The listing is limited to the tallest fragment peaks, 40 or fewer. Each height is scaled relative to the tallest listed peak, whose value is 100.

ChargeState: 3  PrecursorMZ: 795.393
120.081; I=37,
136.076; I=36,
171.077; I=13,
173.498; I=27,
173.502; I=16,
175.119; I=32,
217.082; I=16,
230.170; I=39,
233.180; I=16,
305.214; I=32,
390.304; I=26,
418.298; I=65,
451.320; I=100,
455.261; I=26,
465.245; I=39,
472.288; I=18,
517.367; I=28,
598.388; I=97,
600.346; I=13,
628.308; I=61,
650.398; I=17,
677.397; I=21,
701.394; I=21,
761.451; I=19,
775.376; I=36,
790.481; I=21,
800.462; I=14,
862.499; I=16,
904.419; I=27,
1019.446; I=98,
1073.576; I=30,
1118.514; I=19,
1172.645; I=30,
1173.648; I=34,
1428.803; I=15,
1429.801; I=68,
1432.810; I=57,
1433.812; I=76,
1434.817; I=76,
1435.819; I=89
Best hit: [TMTpro]-C[Carbamidomethyl]YFEDVTSTDTYFK[TMTpro] (very strong, 99%)
Explained intensity: 41% | Measured neutral mass: 2383.157 Da
Ion assignments: 120.08 -> F immonium, 136.08 -> Y immonium, 305.21 -> intact tag, 451.32 -> y1+, 465.25 -> b1+, 598.39 -> y2+, 628.31 -> b2+, 761.45 -> y3+, 775.38 -> b3+, 862.50 -> y4+, 904.42 -> b4+, 1019.45 -> b5+, 1118.51 -> b6+
Likely interfering peptide: [TMTpro]-LVC[Carbamidomethyl]LVTGAPSIR/2 at m/z 795.47, with 175.12 -> y1+, 472.29 -> y4+, 517.37 -> b2+, 600.35 -> y6+, 677.40 -> b3+, 701.39 -> y7+, 790.48 -> b4+, 800.46 -> y8+, 1073.58 -> y10+, 1172.65 -> y11+

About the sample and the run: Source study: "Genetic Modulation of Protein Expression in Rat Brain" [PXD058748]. Sample source (organism): Rattus norvegicus. Digest: trypsin. MS instrument: Orbitrap Fusion | fragmentation: HCD.